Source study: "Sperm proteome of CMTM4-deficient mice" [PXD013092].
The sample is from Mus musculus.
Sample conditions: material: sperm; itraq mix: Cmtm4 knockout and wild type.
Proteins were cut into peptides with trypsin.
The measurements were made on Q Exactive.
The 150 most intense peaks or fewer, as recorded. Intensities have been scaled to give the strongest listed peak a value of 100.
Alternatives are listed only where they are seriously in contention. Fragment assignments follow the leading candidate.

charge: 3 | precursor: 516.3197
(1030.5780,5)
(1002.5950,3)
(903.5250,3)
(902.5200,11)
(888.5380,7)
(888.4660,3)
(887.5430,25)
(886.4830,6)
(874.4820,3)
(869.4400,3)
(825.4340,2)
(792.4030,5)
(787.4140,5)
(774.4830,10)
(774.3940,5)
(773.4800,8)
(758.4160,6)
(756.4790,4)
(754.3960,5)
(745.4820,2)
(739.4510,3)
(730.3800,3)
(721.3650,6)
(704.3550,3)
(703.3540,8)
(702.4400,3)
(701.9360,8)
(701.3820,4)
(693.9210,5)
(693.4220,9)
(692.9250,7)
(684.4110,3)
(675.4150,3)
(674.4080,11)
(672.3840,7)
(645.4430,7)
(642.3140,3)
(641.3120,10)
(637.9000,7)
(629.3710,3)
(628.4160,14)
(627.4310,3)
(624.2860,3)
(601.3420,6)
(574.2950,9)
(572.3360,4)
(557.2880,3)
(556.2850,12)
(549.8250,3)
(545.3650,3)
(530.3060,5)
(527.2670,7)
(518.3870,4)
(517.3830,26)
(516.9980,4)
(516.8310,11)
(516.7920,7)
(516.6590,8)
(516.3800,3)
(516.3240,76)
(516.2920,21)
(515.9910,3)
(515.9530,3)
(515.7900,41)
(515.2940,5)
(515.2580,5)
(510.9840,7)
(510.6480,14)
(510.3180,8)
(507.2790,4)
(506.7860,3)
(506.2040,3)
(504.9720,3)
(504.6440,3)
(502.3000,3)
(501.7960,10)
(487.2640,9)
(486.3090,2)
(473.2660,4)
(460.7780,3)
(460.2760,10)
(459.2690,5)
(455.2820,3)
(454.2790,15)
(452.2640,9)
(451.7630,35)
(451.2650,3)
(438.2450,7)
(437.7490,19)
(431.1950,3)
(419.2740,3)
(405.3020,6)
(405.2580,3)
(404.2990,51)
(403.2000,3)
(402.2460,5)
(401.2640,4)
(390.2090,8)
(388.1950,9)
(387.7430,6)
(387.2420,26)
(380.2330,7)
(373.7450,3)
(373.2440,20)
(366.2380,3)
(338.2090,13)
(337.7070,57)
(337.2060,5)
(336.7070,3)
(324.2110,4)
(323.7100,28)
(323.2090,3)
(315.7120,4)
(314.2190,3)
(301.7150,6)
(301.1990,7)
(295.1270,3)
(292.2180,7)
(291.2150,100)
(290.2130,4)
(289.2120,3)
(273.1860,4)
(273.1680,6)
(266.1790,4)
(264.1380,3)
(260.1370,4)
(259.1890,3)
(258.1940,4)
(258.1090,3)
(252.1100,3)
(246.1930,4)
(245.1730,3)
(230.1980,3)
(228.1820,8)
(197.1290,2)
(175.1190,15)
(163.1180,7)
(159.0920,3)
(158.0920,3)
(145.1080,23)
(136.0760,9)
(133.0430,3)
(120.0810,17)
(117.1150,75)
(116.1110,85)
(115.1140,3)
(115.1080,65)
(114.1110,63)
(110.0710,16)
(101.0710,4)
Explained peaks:
291.2150,y1 +K(itraq4)
404.2990,y2 +I
645.4430,y4 +QL
774.4830,y5 +E
1002.5950,y7 +EV
501.7960,y7 2+
637.9000,y8 2+ +K(itraq4)
273.1680,b1 +(itraq4)-Q
545.3650,b2 +K(itraq4)
273.1860,b2 2+
674.4080,b3 +E
337.7070,b3 2+
773.4800,b4 +V
387.2420,b4 2+
902.5200,b5 +E
451.7630,b5 2+
1030.5780,b6 +Q
572.3360,b7 2+ +L
627.4310,y4-H2O
628.4160,y4-NH3
756.4790,y5-H2O
506.7860,b6-H2O 2+
507.2790,b6-NH3 2+
245.1730,a1
745.4820,a4
510.3180,precursor-H2O 3+
510.6480,precursor-NH3 3+
516.3240,precursor 3+
258.1090,int EQ
402.2460,int K(itraq4)E
101.0710,imm(Q)
145.1080,whole tag
114.1110,reporter ion
115.1080,reporter ion
115.1140,reporter ion
116.1110,reporter ion
117.1150,reporter ion
292.2180,y1 13C
338.2090,b3 2+ 13C
387.7430,b4 2+ 13C
405.3020,y2 13C
452.2640,b5 2+ 13C
502.3000,y7 2+ 13C
510.9840,precursor-NH3 3+ 13C
516.6590,precursor 3+ 13C
516.9980,precursor 3+ 13C2
675.4150,b3 13C
903.5250,b5 13C
Putative peptide: (itraq4)-QK(itraq4)EVEQLIK(itraq4)
Match confidence: high
Chemical formula: C61[13C]9H123N16[15N]3O19
Calculated monoisotopic mass: 1545.9456 Da
Mass error: -5.4 ppm
Protein's organism: Mus musculus